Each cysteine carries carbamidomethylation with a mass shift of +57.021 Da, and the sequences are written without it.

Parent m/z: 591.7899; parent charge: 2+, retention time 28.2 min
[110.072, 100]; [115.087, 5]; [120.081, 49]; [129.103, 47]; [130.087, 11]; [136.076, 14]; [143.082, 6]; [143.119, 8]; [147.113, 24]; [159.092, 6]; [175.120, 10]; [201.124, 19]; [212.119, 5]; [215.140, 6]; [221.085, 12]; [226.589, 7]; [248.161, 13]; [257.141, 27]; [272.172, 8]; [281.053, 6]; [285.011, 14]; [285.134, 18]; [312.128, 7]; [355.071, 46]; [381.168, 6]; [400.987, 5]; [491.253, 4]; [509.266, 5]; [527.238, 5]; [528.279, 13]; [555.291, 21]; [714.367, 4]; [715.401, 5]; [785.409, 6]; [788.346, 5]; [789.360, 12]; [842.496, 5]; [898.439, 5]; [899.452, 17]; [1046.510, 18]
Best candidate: HFNAGFNFTK
Match confidence: 0.99
Modifications: none
Molecular formula: C56H75N15O14
Monoisotopic mass: 1181.5618 Da
Share of listed intensity explained: 53%
Stretches of unproven order: H1-F2, N3-G5
Ion assignments:
110.072	imm(H)
120.081	imm(F)
129.103	y(1)-H2O
257.141	a(2)
147.113	y(1)
285.134	b(2)
248.161	y(2)
130.087	y(1)-NH3
381.168	b(3)-H2O
527.238	b(5)
788.346	b(7)
898.439	y(8)
509.266	y(4)
491.253	y(4)-H2O

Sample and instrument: Origin (species): Arabidopsis thaliana. Recorded for this sample: strain: Col-0; genotype: wild type; treatment: 15N metabolic labelling. The peptides result from digestion with trypsin. The fragmentation method was HCD, and the measurements were made on Orbitrap Exploris 240.